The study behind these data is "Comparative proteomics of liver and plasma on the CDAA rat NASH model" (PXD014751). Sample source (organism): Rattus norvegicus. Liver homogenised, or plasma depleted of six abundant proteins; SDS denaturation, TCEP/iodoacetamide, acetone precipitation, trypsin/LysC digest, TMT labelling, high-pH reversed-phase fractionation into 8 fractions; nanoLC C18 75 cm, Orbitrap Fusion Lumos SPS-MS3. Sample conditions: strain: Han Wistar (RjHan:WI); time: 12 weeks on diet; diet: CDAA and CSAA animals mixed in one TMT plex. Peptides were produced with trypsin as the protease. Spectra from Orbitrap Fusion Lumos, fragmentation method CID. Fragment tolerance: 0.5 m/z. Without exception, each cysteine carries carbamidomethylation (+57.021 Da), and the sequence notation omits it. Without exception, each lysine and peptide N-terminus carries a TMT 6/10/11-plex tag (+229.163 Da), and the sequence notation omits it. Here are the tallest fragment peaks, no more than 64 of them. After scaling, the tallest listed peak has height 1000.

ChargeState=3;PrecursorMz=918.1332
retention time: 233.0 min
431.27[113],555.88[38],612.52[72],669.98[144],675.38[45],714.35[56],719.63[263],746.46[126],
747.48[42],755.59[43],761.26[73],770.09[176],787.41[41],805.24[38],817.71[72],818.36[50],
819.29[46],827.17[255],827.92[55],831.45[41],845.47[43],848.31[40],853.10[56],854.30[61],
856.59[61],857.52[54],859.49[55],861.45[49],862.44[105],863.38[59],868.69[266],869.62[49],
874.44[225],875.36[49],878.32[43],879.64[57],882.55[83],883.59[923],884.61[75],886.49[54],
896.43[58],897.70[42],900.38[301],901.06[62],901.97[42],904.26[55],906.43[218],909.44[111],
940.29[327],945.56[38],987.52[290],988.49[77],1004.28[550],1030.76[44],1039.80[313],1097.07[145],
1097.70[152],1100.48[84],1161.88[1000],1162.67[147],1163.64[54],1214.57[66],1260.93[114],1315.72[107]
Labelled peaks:
| m/z | ion |
|---|---|
| 431.27 | y4 |
| 675.38 | y6 |
| 746.46 | y7 |
| 874.44 | y8 |
| 987.52 | y9 |
| 1100.48 | y10 |
| 1214.57 | y11 |
| 1315.72 | y12 |
| 555.88 | b8++ |
| 669.98 | b10++ |
| 719.63 | b11++ |
| 770.09 | b12++ |
| 827.17 | b13++ |
| 883.59 | b14++ |
| 940.29 | b15++ |
| 1004.28 | b16++ |
| 1039.80 | b17++ |
| 1097.07 | b18++ |
| 1161.88 | b19++ |
| 1260.93 | b21++ |
| 906.43 | b6-H2O |
| 747.48 | y7 13C |
| 875.36 | y8 13C |
| 988.49 | y9 13C |
Candidate: MIHTPDADLDVTNILQADEPTTL (near certain, 99%)
Modified residues: only the fixed ones; Precursor error: -2.2 ppm; Bond coverage: 12 of 22; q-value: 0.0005; Protein match: Aminoacyl tRNA synthase complex-interacting multifunctional protein 2 (Aimp2, Q32PX2); Residues: 79-101; Taxon: Rattus norvegicus; Stretches of unproven order: M1-D8, L9-D10, P20-T21, T22-L23